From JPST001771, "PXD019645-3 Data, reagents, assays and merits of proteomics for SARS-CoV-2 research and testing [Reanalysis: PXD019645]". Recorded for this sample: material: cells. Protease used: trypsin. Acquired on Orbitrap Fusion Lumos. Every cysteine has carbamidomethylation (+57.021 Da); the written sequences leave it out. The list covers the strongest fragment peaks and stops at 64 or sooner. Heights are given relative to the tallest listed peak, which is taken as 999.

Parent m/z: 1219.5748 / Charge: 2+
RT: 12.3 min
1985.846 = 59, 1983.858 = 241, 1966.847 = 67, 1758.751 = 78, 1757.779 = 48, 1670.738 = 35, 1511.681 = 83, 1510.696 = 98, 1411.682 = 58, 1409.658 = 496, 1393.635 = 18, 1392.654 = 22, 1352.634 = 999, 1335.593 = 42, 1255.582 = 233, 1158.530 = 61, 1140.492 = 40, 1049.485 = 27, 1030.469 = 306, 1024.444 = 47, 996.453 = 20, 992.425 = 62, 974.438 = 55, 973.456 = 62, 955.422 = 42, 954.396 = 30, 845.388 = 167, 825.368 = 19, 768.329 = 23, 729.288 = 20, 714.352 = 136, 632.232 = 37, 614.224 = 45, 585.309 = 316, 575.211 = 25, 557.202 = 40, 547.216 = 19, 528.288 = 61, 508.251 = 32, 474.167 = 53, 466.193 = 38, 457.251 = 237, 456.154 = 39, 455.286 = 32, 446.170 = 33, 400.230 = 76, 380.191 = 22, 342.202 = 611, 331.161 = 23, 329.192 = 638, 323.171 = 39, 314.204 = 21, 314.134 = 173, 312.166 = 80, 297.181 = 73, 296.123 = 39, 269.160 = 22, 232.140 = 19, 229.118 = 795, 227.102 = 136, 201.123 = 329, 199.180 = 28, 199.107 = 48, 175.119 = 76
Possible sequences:
1) DLLLPESCTGPPQGQMEGAGAPGR - 99%
Mods: only the fixed ones; Elemental formula: C101H164N30O36S2; Calculated monoisotopic mass: 2437.1366 Da; Mass error: -0.6 ppm; Matched intensity: 87%; Residues whose order the peaks leave open: D1-L2, P5-E6
Fragment annotation: 175.12 [y1 +R] | 232.14 [y2 +G] | 329.19 [y3 +P] | 400.23 [y4 +A] | 457.25 [y5 +G] | 528.29 [y6 +A] | 585.31 [y7 +G] | 714.35 [y8 +E] | 845.39 [y9 +M] | 973.46 [y10 +Q] | 1030.47 [y11 +G] | 1158.53 [y12 +Q] | 1255.58 [y13 +P] | 1352.63 [y14 +P] | 1409.66 [y15 +G] | 1510.70 [y16 +T] | 1670.74 [y17 +C] | 1757.78 [y18 +S] | 1983.86 [y20 +PE] | 992.43 [y20 2+] | 229.12 [b2 +DL] | 342.20 [b3 +L] | 455.29 [b4 +L] | 312.17 [y3-NH3] | 1966.85 [y20-NH3] | 201.12 [a2] | 314.20 [a3] | 199.11 [internal-PE-CO] | 227.10 [internal-PE] | 296.12 [internal-PES-H2O] | 314.13 [internal-PES] | 323.17 [internal-PPQ] | 380.19 [internal-GPPQ] | 446.17 [internal-GQME] | 474.17 [internal-PESC] | 508.25 [internal-PPQGQ] | 575.21 [internal-PESCT] | 632.23 [internal-PESCTG]